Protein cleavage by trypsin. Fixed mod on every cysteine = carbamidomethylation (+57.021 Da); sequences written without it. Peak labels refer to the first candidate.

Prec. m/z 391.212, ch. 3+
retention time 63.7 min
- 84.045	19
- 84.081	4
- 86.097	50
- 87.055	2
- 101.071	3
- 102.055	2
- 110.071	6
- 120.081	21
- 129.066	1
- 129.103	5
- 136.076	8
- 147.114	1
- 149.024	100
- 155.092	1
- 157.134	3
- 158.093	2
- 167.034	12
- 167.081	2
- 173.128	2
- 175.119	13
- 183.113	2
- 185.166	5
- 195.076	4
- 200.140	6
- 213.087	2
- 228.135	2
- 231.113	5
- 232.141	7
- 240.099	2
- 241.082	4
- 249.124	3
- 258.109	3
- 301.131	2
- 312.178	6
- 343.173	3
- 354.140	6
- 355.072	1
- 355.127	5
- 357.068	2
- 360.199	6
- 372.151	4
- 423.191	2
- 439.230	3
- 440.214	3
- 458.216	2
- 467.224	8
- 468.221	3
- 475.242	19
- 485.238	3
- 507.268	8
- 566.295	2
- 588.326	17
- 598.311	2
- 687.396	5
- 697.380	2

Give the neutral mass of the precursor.
In daltons, 1170.614, from (m/z − 1.00728) × 3.

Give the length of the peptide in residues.
Residues: 9.

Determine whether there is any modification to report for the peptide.
No, none.

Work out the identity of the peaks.
175.119 [y1 +R], 312.178 [y2 +H], 475.242 [y3 +Y], 588.326 [y4 +I], 687.396 [y5 +V], 258.109 [b2 +QE], 372.151 [b3 +N], 485.238 [b4 +I], 158.093 [y1-NH3], 458.216 [y3-NH3], 240.099 [b2-H2O], 241.082 [b2-NH3], 354.140 [b3-H2O], 355.127 [b3-NH3], 467.224 [b4-H2O], 566.295 [b5-H2O], 101.071 [a1], 200.140 [int. NI-CO], 228.135 [int. NI], 301.131 [int. YH], 84.045 [imm(E-H2O)], 86.097 [imm(L/I)], 87.055 [imm(N)], 102.055 [imm(E)], 110.071 [imm(H)], 136.076 [imm(Y)]

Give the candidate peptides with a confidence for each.
1) QENIVIYHR [confident, 99%]

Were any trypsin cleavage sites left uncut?
There are none.

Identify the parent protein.
DUF342 domain-containing protein (RGC63_06820, A0AAW9KQ98, Helicobacter pylori), residues 569 to 577 (shared; other genes: 39).

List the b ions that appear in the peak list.
b2, b3 and b4.

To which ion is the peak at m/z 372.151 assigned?
Identity of m/z 372.151: b3 - the first 3 residues (QEN), charge 1+.